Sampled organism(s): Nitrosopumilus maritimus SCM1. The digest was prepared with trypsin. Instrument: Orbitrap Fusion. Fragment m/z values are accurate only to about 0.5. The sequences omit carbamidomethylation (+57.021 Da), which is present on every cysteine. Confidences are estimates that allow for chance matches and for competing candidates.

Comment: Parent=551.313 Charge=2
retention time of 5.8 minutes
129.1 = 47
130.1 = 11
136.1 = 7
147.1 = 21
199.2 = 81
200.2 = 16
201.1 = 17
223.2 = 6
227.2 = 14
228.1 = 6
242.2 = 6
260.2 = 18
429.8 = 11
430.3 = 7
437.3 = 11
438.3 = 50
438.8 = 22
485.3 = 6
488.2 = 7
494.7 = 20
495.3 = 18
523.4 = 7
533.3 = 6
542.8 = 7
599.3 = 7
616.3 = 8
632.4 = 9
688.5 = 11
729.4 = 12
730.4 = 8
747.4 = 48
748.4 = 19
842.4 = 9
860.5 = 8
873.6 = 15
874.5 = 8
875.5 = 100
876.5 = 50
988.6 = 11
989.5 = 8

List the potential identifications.
IIKDENEIK
Confidence in the match: 99%

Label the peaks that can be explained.
129.1,y1-18
147.1,y1
199.2,a2
227.2,b2
242.2,y2-18
260.2,y2
438.3,y7^2+
485.3,y4-18
494.7,y8^2+
599.3,b5
632.4,y5
729.4,y6-18
747.4,y6
748.4,y6 iso1
842.4,b7
875.5,y7
876.5,y7 iso1
988.6,y8
989.5,y8 iso1